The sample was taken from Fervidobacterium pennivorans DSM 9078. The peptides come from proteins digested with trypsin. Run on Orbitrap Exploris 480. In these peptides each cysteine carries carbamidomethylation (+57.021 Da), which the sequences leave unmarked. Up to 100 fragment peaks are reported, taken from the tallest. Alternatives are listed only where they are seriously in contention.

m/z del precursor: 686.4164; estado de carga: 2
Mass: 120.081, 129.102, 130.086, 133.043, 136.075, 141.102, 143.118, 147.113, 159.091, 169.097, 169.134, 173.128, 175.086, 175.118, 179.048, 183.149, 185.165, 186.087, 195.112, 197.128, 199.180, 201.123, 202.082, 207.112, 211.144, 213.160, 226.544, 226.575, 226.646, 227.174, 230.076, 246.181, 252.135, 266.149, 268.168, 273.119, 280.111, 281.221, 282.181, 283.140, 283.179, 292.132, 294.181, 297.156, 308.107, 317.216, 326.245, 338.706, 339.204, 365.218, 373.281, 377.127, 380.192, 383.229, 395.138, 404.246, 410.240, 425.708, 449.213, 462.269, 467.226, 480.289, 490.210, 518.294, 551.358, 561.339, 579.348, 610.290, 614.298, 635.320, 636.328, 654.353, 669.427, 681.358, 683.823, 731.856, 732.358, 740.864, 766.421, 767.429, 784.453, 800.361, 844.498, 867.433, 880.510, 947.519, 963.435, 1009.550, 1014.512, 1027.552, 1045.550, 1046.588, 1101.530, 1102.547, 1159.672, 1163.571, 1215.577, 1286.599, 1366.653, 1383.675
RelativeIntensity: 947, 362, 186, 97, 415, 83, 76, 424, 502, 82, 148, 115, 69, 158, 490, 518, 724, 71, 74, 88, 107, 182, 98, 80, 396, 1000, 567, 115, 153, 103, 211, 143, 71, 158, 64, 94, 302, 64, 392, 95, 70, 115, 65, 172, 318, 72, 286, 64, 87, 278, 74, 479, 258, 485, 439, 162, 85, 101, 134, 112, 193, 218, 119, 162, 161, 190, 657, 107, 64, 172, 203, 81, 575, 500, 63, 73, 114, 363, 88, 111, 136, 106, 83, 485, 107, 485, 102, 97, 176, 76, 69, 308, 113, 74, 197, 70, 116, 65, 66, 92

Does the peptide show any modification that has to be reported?
Nope.

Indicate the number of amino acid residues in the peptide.
12 residues in total.

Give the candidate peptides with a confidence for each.
1. VLLVYDPAQILK (confidence 99%)

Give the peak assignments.
129.10 -> y1-18, 130.09 -> y1-17, 136.08 -> immonium Y, 147.11 -> y1, 185.17 -> a2, 213.16 -> b2, 297.16 -> int(PAQ), 326.25 -> b3, 373.28 -> y3, 410.24 -> int(PAQI), 669.43 -> y6, 767.43 -> y7-17, 784.45 -> y7, 947.52 -> y8, 1046.59 -> y9, 1159.67 -> y10

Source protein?
Uncharacterized protein (Ferpe_0931, H9UBZ9), residues 168 to 179.

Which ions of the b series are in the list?
b2 and b3.